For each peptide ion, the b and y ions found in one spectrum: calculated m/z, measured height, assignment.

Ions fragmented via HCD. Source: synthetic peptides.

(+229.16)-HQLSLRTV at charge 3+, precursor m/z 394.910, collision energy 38
(110.071 629) imm(H)
(118.086 140) y1
(184.118 290) b1++
(219.134 50) y2
(248.147 220) b2++
(304.690 10) b3++
(348.206 10) b4++
(367.229 999) b1
(375.235 170) y3
(488.319 180) y4
(495.288 280) b2
(575.351 709) y5
(608.372 10) b3
(688.435 180) y6
(695.404 20) b4
(816.494 20) y7

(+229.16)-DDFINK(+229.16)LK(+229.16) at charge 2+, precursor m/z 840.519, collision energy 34
(345.197 360) b1
(376.276 639) y1
(460.224 869) b2
(480.834 130) y4++
(489.360 290) y2
(537.376 80) y5++
(596.342 250) b6++
(607.292 330) b3
(610.910 999) y6++
(652.884 260) b7++
(668.424 939) y7++
(720.377 260) b4
(834.419 160) b5
(846.618 160) y3
(960.661 310) y4
(1073.745 120) y5
(1191.677 170) b6
(1220.813 300) y6
(1304.761 130) b7
(1335.840 120) y7

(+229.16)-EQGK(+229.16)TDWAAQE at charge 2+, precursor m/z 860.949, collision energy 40
(276.119 10) y2
(359.213 150) b1
(487.271 80) b2
(501.803 30) b5++
(544.293 40) b3
(559.316 999) b6++
(652.356 170) b7++
(687.875 160) b8++
(723.393 40) b9++
(787.422 10) b10++
(901.551 10) b4
(1117.625 60) b6
(1303.705 10) b7